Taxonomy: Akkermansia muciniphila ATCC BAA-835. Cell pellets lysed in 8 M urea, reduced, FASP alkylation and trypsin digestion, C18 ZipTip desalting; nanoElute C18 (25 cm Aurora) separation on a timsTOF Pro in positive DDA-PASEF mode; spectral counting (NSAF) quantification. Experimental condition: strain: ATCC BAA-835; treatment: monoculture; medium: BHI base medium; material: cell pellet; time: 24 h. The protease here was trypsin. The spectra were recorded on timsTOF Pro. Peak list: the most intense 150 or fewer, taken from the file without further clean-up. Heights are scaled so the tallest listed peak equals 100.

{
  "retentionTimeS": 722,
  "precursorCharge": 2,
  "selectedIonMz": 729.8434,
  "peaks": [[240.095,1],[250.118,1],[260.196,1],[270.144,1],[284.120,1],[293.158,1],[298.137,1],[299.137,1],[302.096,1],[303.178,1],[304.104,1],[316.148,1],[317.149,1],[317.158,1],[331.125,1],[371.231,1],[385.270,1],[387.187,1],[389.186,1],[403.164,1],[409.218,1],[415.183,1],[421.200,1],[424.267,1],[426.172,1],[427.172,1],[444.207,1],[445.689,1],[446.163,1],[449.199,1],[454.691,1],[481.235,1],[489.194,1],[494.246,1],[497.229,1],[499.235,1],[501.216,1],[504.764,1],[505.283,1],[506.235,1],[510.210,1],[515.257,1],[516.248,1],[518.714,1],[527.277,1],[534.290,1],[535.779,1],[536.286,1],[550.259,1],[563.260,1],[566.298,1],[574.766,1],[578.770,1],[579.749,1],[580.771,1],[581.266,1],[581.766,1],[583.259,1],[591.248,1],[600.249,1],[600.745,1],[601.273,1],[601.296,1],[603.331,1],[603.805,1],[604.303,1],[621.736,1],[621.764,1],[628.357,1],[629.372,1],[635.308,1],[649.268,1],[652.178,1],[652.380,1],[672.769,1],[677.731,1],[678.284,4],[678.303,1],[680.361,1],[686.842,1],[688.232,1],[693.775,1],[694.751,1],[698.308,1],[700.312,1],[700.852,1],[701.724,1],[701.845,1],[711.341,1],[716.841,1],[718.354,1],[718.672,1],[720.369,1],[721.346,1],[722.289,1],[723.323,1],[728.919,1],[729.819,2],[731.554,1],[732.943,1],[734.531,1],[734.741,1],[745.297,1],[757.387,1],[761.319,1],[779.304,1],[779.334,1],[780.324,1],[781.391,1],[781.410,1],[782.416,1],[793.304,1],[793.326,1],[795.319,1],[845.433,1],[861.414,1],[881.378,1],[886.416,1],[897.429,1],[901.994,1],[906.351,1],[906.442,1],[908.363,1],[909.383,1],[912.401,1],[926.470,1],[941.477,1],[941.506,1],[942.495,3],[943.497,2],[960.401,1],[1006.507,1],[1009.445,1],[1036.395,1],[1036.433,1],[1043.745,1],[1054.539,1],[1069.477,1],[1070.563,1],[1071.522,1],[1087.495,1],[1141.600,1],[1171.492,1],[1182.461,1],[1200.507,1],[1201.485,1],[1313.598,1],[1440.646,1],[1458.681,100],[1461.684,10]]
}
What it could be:
#1 SRFDGDTEQYLK, probable
Calculated monoisotopic mass: 1457.6787 Da | Precursor mass error: -4.4 ppm | Matched intensity: 67% | Backbone bonds with an ion: 7 of 11 | Organism: Akkermansia muciniphila | Residues whose order the peaks leave open: S1-D4, L11-K12
Fragment matches: 260.20: y2, 445.69: b8-18^2, 454.69: b8^2, 506.24: b4, 510.21: b9-17^2, 518.71: b9^2, 534.29: y4-17, 563.26: b5, 591.25: b10-18^2, 600.25: b10^2, 600.75: b10^2 isotope, 678.28: b6, 680.36: y5, 721.35: p-17^2, 761.32: b7-18, 779.33: b7, 781.41: y6, 908.36: b8, 1036.43: b9, 1182.46: b10-17, 1458.68: p